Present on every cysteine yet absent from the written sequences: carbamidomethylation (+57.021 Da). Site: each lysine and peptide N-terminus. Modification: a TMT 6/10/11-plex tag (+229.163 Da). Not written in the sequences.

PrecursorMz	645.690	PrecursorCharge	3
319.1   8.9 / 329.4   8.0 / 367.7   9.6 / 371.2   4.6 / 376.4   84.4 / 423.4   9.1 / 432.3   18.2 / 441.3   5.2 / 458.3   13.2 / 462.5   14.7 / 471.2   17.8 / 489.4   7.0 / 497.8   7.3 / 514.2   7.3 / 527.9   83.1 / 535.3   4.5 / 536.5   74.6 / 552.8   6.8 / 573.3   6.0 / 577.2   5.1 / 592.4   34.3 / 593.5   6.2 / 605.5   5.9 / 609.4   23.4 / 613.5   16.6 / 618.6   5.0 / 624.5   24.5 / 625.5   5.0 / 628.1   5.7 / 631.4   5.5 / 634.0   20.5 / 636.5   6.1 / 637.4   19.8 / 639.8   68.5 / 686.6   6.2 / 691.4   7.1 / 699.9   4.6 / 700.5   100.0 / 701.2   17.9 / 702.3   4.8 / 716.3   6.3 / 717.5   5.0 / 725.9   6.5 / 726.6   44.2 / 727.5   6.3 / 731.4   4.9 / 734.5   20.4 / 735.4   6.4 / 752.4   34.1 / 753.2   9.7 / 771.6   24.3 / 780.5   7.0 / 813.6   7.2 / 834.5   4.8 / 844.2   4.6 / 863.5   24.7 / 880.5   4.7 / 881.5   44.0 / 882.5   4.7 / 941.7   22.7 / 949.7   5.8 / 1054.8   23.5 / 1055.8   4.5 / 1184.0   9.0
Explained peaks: y1 +K 376.4, y2 +C 536.5, y3 +T 637.4, y4 +D 752.4, y5 +E 881.5, y5++ 441.3, y6++ +L 497.8, y8++ +SQ 605.5, b1 +V 329.4, b4 +QGV 613.5, b5 +I 726.6, b6 +S 813.6, b7 +Q 941.7, b7++ 471.2, b8 +L 1054.8, b8++ 527.9, b9++ +E 592.4, b11++ +DT 700.5, b12++ +C 780.5, y4-H2O 734.5, y5-H2O 863.5, b7-H2O++ 462.5, b12-H2O++ 771.6, p-H2O+++ 639.8, b5 isotope 727.5, y4 isotope 753.2, y5 isotope 882.5, b8 isotope 1055.8
Assignment: VQGVISQLEDTCK (0.99)
Monoisotopic mass: 1934.0549 Da
Matched intensity: 73%
Backbone bonds with an ion: 10 of 12
Observed mass: 1934.048 Da

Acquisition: Sample source (organism): Mus musculus. Sample details: strain: Diversity Outbred; material: heart; mixed in run: 10 mice of ages 6, 12 and 18 months, both sexes. The digestion used trypsin. The peptide ions were fragmented by CID; the mass spectrometer was Orbitrap Fusion. The fragment scans are low resolution (about ±0.5 m/z).